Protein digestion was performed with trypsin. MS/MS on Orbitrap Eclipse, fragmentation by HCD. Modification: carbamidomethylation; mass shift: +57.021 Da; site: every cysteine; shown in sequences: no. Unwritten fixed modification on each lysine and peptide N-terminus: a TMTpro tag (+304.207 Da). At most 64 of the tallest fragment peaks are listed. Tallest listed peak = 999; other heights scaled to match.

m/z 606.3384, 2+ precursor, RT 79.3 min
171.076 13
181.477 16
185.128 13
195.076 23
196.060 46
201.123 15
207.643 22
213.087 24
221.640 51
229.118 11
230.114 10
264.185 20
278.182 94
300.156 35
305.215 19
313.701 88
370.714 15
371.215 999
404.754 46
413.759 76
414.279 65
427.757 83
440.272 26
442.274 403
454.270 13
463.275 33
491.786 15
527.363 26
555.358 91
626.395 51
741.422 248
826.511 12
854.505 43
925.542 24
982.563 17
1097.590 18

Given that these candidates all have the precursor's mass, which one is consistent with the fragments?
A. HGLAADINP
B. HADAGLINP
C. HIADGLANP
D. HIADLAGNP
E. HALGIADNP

Option D, HIADLAGNP. Looking at matched b and y ions, we get 4 for A, 4 for B, 8 for C, 12 for D and 5 for E.

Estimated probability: 99%
Labelled peaks: [(185.13, "internal IA"), (201.12, "internal DL-CO"), (213.09, "y2-NH3+"), (229.12, "internal DL"), (230.11, "y2+"), (300.16, "internal IAD"), (305.22, "intact tag"), (371.22, "b4++"), (414.28, "a1+"), (427.76, "b5++"), (442.27, "b1+"), (454.27, "b6-H2O++"), (463.28, "b6++"), (491.79, "b7++"), (527.36, "a2+"), (555.36, "b2+"), (626.40, "b3+"), (741.42, "b4+"), (826.51, "a5+"), (854.51, "b5+"), (925.54, "b6+"), (982.56, "b7+")]